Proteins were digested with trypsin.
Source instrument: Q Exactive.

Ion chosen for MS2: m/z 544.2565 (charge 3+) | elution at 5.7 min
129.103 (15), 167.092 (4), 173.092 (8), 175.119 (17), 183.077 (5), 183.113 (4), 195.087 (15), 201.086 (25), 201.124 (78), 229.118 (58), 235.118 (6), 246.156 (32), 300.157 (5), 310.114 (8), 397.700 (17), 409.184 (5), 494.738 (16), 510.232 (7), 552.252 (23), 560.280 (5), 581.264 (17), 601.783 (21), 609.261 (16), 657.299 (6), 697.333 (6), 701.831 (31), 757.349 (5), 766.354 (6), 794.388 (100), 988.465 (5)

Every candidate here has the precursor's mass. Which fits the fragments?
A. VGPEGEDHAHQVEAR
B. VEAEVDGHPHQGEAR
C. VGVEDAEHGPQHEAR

Final answer: B, VEAEVDGHPHQGEAR.

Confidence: almost certain, 99%
Assignments: GH-CO internal at 167.092, EA-CO internal at 173.092, y1 at 175.119, EA-H2O internal at 183.077, GH internal at 195.087, EA internal at 201.086, a2 at 201.124, b2 at 229.118, HP internal at 235.118, y2 at 246.156, b3 at 300.157, DGH internal at 310.114, y7 2+ at 397.700, VDGH internal at 409.184, y9 2+ at 494.738, y10 2+ at 552.252, y5 at 560.280, y11 2+ at 601.783, y12-H2O 2+ at 657.299, y6 at 697.333, y13 2+ at 701.831, y14-H2O 2+ at 757.349, y14 2+ at 766.354, y7 at 794.388, y9 at 988.465